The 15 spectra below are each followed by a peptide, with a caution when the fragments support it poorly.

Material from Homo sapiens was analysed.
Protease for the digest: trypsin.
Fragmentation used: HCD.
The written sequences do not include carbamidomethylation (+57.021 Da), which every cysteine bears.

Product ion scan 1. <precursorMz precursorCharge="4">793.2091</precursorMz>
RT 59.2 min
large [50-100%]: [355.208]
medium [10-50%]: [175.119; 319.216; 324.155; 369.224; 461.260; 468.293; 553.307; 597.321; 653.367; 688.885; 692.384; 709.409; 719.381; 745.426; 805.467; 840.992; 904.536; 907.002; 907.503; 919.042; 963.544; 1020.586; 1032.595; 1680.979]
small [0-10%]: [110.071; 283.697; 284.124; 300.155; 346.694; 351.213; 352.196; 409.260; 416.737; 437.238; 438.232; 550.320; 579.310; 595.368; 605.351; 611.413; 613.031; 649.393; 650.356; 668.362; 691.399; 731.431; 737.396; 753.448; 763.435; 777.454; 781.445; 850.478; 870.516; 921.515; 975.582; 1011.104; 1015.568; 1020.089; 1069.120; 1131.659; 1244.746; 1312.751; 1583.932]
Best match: RRLPADPSLALDALPPELLVQVLSHVPPR
Assignment confidence: 0.99
Peak labels: 175.119: y1, 369.224: y3, 468.293: y4, 605.351: y5, 692.384: y6, 346.694: y6 2+, 805.467: y7, 904.536: y8, 1032.595: y9, 1131.659: y10, 1244.746: y11, 1583.932: y14, 1680.979: y15, 840.992: y15 2+, 709.409: b6, 355.208: b6 2+, 653.367: b12 2+, 688.885: b13 2+, 745.426: b14 2+, 907.002: b17 2+, 963.544: b18 2+, 1020.089: b19 2+, 351.213: y3-H2O, 352.196: y3-NH3, 1015.568: y9-NH3, 691.399: b6-H2O, 284.124: PAD internal, 300.155: ALD internal, 324.155: PPE internal, 437.238: LPPE internal, 550.320: PPELL internal, 597.321: PSLALD internal, 649.393: PPELLV internal, 110.071: immonium H, 907.503: b17 2+ 13C, 1020.586: b19 2+ 13C

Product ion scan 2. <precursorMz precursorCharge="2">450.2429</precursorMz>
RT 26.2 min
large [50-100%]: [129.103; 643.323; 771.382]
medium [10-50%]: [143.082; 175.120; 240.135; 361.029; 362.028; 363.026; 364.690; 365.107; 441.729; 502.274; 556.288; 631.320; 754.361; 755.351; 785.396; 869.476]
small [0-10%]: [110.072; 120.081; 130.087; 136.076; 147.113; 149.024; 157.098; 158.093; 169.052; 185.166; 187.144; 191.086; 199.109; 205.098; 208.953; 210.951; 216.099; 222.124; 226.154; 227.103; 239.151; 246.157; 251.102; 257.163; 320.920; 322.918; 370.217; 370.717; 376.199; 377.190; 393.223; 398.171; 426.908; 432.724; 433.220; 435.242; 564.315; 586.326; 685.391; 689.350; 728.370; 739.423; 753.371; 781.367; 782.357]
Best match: KQSYFAR
Assignment confidence: 0.99
Peak labels: 175.120: y1, 246.157: y2, 393.223: y3, 556.288: y4, 643.323: y5, 771.382: y6, 257.163: b2, 158.093: y1-NH3, 376.199: y3-NH3, 753.371: y6-H2O, 754.361: y6-NH3, 377.190: y6-H2O 2+, 239.151: b2-H2O, 240.135: b2-NH3, 441.729: precursor-NH3 2+, 216.099: QS internal, 251.102: SY internal, 398.171: SYF internal, 120.081: immonium F, 136.076: immonium Y

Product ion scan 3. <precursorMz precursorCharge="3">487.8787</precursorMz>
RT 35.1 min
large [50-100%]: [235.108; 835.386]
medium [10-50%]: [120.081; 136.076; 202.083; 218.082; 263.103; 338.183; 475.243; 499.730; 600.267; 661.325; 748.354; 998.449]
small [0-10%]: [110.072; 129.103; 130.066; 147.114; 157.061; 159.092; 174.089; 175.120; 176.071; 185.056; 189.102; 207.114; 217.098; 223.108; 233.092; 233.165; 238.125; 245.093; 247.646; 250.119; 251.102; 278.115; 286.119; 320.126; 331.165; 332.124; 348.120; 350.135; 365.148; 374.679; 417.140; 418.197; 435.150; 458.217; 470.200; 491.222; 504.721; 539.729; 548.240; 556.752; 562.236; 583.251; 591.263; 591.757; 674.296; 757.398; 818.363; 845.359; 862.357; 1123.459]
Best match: N[+0.9840]FSNYSSWHYR
Assignment confidence: 0.99
Peak labels: 175.120: y1, 338.183: y2, 475.243: y3, 238.125: y3 2+, 661.325: y4, 331.165: y4 2+, 748.354: y5, 374.679: y5 2+, 835.386: y6, 418.197: y6 2+, 998.449: y7, 499.730: y7 2+, 556.752: y8 2+, 600.267: y9 2+, 263.103: b2, 350.135: b3, 458.217: y3-NH3, 818.363: y6-NH3, 548.240: y8-NH3 2+, 591.263: y9-H2O 2+, 591.757: y9-NH3 2+, 245.093: b2-H2O, 332.124: b3-H2O, 235.108: a2, 174.089: SN-CO internal, 202.083: SN internal, 223.108: YS-CO internal, 233.092: YS-H2O internal, 250.119: NY-CO internal, 251.102: YS internal, 278.115: NY internal, 365.148: SNY internal, 110.072: immonium H, 120.081: immonium F, 136.076: immonium Y, 159.092: immonium W

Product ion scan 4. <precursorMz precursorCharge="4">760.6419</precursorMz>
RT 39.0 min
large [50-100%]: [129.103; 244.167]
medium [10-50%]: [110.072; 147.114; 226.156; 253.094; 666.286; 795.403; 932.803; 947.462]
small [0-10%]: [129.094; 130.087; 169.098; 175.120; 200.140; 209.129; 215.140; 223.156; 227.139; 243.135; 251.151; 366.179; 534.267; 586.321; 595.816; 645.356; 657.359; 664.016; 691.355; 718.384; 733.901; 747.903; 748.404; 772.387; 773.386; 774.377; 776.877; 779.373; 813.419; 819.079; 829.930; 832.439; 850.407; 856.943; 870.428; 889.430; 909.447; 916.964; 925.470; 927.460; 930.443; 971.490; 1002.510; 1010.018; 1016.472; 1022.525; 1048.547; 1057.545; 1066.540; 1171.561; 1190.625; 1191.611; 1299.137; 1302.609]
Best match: KASEGLNSTLKDHIMSHPALHDALNDPK
Assignment confidence: 0.90
Peak labels: 147.114: y1, 244.167: y2, 657.359: y6, 772.387: y7, 909.447: y8, 1022.525: y9, 1190.625: y11, 595.816: y11 2+, 773.386: y14 2+, 829.930: y15 2+, 200.140: b2, 586.321: b6, 691.355: b13 2+, 747.903: b14 2+, 813.419: b15 2+, 856.943: b16 2+, 925.470: b17 2+, 932.803: b26 3+, 129.103: y1-H2O, 130.087: y1-NH3, 226.156: y2-H2O, 227.139: y2-NH3, 870.428: b9-H2O, 916.964: b17-NH3 2+, 1057.545: b20-NH3 2+, 169.098: PA internal, 215.140: TL internal, 223.156: HI-CO internal, 251.151: HI internal, 253.094: DH internal, 366.179: DHI internal, 534.267: PALHD internal, 110.072: immonium H, 748.404: b14 2+ 13C

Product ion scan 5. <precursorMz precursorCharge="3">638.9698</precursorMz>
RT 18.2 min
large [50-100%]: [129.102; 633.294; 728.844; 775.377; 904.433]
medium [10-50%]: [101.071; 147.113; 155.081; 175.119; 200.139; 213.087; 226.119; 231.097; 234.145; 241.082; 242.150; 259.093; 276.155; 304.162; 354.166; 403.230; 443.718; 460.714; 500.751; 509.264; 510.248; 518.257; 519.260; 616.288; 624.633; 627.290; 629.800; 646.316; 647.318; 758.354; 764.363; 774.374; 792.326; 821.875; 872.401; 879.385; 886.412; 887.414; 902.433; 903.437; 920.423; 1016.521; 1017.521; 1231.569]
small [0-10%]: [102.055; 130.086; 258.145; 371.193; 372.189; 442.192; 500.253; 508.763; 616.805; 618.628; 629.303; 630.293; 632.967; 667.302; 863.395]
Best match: [+43.0058]-KTDAPQPDVKEEEEEK
Assignment confidence: 0.99
Peak labels: 147.113: y1, 276.155: y2, 792.326: y6, 920.423: y7, 460.714: y7 2+, 510.248: y8 2+, 1231.569: y10, 616.288: y10 2+, 728.844: y12 2+, 764.363: y13 2+, 821.875: y14 2+, 872.401: y15 2+, 129.102: y1-H2O, 130.086: y1-NH3, 258.145: y2-H2O, 863.395: y15-H2O 2+, 442.192: b4-NH3, 667.302: b6-NH3, 879.385: b8-NH3, 632.967: precursor-H2O 3+, 633.294: precursor-NH3 3+, 101.071: immonium Q, 102.055: immonium E

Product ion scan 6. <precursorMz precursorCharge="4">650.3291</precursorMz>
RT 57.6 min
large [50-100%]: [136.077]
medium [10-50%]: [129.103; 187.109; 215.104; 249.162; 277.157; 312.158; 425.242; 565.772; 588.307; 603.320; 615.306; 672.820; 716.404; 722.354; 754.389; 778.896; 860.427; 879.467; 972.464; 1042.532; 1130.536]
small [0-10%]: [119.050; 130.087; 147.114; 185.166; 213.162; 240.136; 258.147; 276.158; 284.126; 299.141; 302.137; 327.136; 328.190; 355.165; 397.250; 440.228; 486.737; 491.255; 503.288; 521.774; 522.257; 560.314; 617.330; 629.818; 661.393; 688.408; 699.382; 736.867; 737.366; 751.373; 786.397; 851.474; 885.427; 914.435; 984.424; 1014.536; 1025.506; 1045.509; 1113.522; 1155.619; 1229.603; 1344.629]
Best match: KYPVDLYYLVDVSASMHNNIEK
Assignment confidence: 0.99
Peak labels: 147.114: y1, 276.158: y2, 503.288: y4, 617.330: y5, 754.389: y6, 885.427: y7, 972.464: y8, 486.737: y8 2+, 522.257: y9 2+, 1130.536: y10, 565.772: y10 2+, 1229.603: y11, 615.306: y11 2+, 1344.629: y12, 672.820: y12 2+, 722.354: y13 2+, 778.896: y14 2+, 860.427: y15 2+, 603.320: b5, 716.404: b6, 879.467: b7, 1042.532: b8, 521.774: b8 2+, 1155.619: b9, 737.366: b19 3+, 129.103: y1-H2O, 130.087: y1-NH3, 258.147: y2-H2O, 699.382: b6-NH3, 1025.506: b8-NH3, 688.408: a6, 851.474: a7, 1014.536: a8, 185.166: LV-CO internal, 187.109: VS internal, 213.162: LV internal, 215.104: VD internal, 249.162: LY-CO internal, 277.157: LY internal, 284.126: DVS-H2O internal, 299.141: YY-CO internal, 302.137: DVS internal, 312.158: PVD internal, 327.136: YY internal, 328.190: VDL internal, 425.242: PVDL internal, 491.255: VDLY internal, 588.307: PVDLY internal, 751.373: PVDLYY internal, 136.077: immonium Y

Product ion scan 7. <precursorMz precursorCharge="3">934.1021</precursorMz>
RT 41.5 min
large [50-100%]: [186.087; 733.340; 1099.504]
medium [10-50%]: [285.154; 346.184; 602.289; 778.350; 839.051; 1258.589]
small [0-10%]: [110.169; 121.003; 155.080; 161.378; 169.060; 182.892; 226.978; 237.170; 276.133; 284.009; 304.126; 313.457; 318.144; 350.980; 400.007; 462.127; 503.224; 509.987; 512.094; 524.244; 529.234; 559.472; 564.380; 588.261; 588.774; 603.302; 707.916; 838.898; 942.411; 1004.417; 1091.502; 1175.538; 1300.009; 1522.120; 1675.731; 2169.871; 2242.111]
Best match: GQVPGYPPSQNPGMTLPHYPYGDGNR at M+1
Assignment confidence: 0.60
Peak labels: 346.184: y3, 778.350: y7, 1175.538: y10, 588.261: y10 2+, 1099.504: y20 2+, 839.051: y23 3+, 186.087: b2, 285.154: b3, 602.289: b6, 169.060: b2-NH3, 155.080: PG internal, 318.144: PGY internal, 524.244: PPSQN internal

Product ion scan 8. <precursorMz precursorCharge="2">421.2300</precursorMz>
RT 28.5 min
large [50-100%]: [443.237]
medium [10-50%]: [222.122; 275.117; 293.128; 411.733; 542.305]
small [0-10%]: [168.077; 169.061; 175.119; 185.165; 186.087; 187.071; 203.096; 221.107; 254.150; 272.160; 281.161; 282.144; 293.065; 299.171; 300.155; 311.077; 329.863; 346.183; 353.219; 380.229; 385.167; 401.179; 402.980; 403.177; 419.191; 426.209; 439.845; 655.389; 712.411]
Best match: Q[+0.9840]GIVPGNR
Assignment confidence: 0.90
Not ruled out: QGIVPGNR at M+1, 0.05
Either deamidation, or the instrument picked a heavier isotope.
Peak labels, taking the likeliest candidate: 175.119: y1, 346.183: y3, 443.237: y4, 222.122: y4 2+, 542.305: y5, 655.389: y6, 712.411: y7, 187.071: b2, 300.155: b3, 426.209: y4-NH3, 169.061: b2-H2O, 282.144: b3-H2O, 272.160: a3, 254.150: VPG internal

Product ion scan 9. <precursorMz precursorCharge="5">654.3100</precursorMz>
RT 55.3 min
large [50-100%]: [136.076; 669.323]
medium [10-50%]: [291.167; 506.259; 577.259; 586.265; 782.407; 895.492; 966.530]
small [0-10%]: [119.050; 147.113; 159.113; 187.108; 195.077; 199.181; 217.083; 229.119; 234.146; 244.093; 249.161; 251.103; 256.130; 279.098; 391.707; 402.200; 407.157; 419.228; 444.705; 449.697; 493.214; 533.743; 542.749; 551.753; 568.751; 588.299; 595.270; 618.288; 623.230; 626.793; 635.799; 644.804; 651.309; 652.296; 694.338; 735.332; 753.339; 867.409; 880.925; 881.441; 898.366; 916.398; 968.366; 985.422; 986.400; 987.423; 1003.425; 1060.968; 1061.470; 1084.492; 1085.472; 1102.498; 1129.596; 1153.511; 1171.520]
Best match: SPHWGSTYSVSVVETDYDQYALLYSQGSK
Assignment confidence: 0.99
Peak labels: 147.113: y1, 234.146: y2, 291.167: y3, 419.228: y4, 506.259: y5, 669.323: y6, 782.407: y7, 391.707: y7 2+, 895.492: y8, 966.530: y9, 1129.596: y10, 753.339: b7, 916.398: b8, 1003.425: b9, 1102.498: b10, 551.753: b10 2+, 595.270: b11 2+, 644.804: b12 2+, 694.338: b13 2+, 402.200: y4-NH3, 651.309: y6-H2O, 867.409: y15-H2O 2+, 449.697: b8-H2O 2+, 985.422: b9-H2O, 493.214: b9-H2O 2+, 1084.492: b10-H2O, 542.749: b10-H2O 2+, 1171.520: b11-H2O, 586.265: b11-H2O 2+, 635.799: b12-H2O 2+, 1060.968: b19-H2O 2+, 1061.470: b19-NH3 2+, 159.113: SV-CO internal, 187.108: SV internal, 217.083: TD internal, 229.119: VE internal, 244.093: DQ internal, 251.103: YS internal, 279.098: DY internal, 407.157: YDQ internal, 136.076: immonium Y

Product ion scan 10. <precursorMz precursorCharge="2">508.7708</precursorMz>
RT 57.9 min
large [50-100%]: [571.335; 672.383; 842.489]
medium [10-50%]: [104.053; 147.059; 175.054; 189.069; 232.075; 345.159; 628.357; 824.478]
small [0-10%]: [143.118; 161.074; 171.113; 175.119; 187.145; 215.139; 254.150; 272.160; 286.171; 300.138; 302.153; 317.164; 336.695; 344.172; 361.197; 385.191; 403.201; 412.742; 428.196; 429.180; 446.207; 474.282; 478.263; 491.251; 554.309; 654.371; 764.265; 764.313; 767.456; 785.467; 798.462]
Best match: [+43.0058]-MGLTPLWR
Assignment confidence: 0.99
Peak labels: 175.119: y1, 361.197: y2, 474.282: y3, 571.335: y4, 286.171: y4 2+, 672.383: y5, 336.695: y5 2+, 785.467: y6, 842.489: y7, 175.054: b1, 232.075: b2, 345.159: b3, 446.207: b4, 344.172: y2-NH3, 554.309: y4-NH3, 654.371: y5-H2O, 767.456: y6-H2O, 824.478: y7-H2O, 412.742: y7-H2O 2+, 428.196: b4-H2O, 147.059: a1, 317.164: a3, 143.118: GL-CO internal, 171.113: GL internal, 187.145: LT-CO internal, 215.139: LT internal, 254.150: GLT-H2O internal, 272.160: GLT internal, 104.053: immonium M

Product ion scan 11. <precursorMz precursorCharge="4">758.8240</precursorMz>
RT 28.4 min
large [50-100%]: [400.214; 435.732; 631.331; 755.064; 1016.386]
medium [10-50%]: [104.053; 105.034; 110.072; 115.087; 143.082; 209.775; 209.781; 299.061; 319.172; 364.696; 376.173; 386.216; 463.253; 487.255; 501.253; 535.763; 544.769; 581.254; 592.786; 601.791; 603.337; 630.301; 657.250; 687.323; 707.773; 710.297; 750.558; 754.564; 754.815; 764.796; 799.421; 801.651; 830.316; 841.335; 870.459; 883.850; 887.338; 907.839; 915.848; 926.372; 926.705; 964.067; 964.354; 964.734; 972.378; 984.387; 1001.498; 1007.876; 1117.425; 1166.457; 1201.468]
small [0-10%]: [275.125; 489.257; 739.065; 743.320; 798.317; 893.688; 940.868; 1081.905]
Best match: AALTHHPAAMSNGNMNTM[+15.9949]GHMMEMMGSR
Assignment confidence: 0.99
Peak labels: 319.172: y3, 581.254: y5, 710.297: y6, 841.335: y7, 972.378: y8, 1166.457: y10, 657.250: y11 2+, 707.773: y12 2+, 764.796: y13 2+, 830.316: y14 2+, 887.338: y15 2+, 915.848: y16 2+, 1016.386: y18 2+, 1081.905: y19 2+, 1117.425: y20 2+, 1201.468: y22 2+, 926.372: y25 3+, 964.067: y26 3+, 143.082: b2, 631.331: b6, 364.696: b7 2+, 799.421: b8, 400.214: b8 2+, 870.459: b9, 435.732: b9 2+, 1001.498: b10, 501.253: b10 2+, 544.769: b11 2+, 601.791: b12 2+, 630.301: b13 2+, 687.323: b14 2+, 798.317: y14-CH4SO 2+, 883.850: y16-CH4SO 2+, 964.354: y17-NH3 2+, 984.387: y18-CH4SO 2+, 1007.876: y18-NH3 2+, 535.763: b11-H2O 2+, 592.786: b12-H2O 2+, 115.087: a2, 603.337: a6, 754.564: precursor-NH3 4+, 275.125: HH internal, 376.173: THH internal, 489.257: LTHH internal, 104.053: immonium M, 110.072: immonium H, 754.815: precursor-NH3 4+ 13C, 755.064: precursor-NH3 4+ 13C2, 926.705: y25 3+ 13C

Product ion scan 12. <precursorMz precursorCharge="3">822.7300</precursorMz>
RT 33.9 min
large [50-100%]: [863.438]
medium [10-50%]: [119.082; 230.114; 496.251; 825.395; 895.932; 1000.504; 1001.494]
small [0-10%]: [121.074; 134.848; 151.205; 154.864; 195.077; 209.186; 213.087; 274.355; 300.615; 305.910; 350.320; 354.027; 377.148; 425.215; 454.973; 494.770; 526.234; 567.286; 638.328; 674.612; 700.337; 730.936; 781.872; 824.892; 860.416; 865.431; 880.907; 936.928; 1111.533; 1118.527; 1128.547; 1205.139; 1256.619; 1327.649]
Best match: TQSSASLAASYAAQQHPQAAASYR at M+1
Assignment confidence: 0.90
Peak labels: 425.215: y3, 496.251: y4, 567.286: y5, 638.328: y6, 863.438: y8, 1000.504: y9, 1128.547: y10, 1256.619: y11, 1327.649: y12, 824.892: y15 2+, 860.416: y16 2+, 895.932: y17 2+, 1118.527: y22 2+, 230.114: b2, 1111.533: y10-NH3, 213.087: b2-NH3, 825.395: y15 2+ 13C

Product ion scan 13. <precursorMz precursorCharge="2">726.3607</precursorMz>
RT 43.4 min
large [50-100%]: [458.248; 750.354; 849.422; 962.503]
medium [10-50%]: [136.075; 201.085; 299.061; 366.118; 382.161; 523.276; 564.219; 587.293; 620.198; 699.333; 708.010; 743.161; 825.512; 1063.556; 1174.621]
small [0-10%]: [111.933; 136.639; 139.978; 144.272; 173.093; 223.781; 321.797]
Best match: AETSTLVYEPWR
Assignment confidence: 0.99
Peak labels: 458.248: y3, 587.293: y4, 750.354: y5, 849.422: y6, 962.503: y7, 1063.556: y8, 201.085: b2, 523.276: y8-H2O 2+, 173.093: a2, 136.075: immonium Y

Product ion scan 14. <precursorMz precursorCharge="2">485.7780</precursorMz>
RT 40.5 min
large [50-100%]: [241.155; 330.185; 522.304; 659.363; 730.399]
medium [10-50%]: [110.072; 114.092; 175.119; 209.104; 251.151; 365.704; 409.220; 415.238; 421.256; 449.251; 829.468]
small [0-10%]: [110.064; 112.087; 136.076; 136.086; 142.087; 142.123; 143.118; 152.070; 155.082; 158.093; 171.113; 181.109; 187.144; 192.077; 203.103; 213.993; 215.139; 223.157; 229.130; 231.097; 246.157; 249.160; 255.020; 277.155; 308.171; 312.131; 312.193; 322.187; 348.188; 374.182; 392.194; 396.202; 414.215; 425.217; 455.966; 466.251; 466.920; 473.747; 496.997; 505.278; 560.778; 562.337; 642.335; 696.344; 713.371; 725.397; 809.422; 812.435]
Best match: [+42.0106]-VVAHLYAR
Assignment confidence: 0.99
Peak labels: 175.119: y1, 246.157: y2, 409.220: y3, 522.304: y4, 659.363: y5, 330.185: y5 2+, 730.399: y6, 365.704: y6 2+, 829.468: y7, 415.238: y7 2+, 142.087: b1, 241.155: b2, 312.193: b3, 449.251: b4, 562.337: b5, 725.397: b6, 158.093: y1-NH3, 229.130: y2-NH3, 392.194: y3-NH3, 505.278: y4-NH3, 642.335: y5-NH3, 713.371: y6-NH3, 812.435: y7-NH3, 114.092: a1, 421.256: a4, 143.118: VA-CO internal, 171.113: VA internal, 181.109: AH-CO internal, 209.104: AH internal, 223.157: HL-CO internal, 249.160: LY-CO internal, 251.151: HL internal, 277.155: LY internal, 308.171: VAH internal, 322.187: AHL internal, 414.215: HLY internal, 110.072: immonium H, 112.087: immonium R-NH3, 136.076: immonium Y

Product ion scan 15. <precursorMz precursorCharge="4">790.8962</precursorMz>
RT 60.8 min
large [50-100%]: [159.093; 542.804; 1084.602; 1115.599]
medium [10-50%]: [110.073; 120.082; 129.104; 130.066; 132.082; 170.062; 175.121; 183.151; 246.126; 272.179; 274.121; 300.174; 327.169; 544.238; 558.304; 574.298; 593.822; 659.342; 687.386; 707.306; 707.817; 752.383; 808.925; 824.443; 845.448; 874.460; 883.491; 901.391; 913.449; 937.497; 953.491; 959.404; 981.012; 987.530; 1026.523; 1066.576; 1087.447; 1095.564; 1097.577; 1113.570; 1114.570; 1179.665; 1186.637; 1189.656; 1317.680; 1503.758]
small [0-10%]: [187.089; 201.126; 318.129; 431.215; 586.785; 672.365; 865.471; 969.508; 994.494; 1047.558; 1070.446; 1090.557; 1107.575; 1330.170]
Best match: WSGSHQFEQLSGSILWMAPEVIRMQDK
Assignment confidence: 0.90
Peak labels: 1115.599: y9, 558.304: y9 2+, 1186.637: y10, 593.822: y10 2+, 1317.680: y11, 659.342: y11 2+, 1503.758: y12, 752.383: y12 2+, 808.925: y13 2+, 865.471: y14 2+, 937.497: y16 2+, 981.012: y17 2+, 274.121: b2, 959.404: b8, 544.238: b9 2+, 129.104: y1-H2O, 187.089: y3-NH3 2+, 1070.446: b9-NH3, 707.817: b13-NH3 2+, 913.449: b16-H2O 2+, 246.126: a2, 201.126: LS internal, 272.179: LW-CO internal, 300.174: LW internal, 318.129: WM internal, 431.215: LWM internal, 110.073: immonium H, 120.082: immonium F, 159.093: immonium W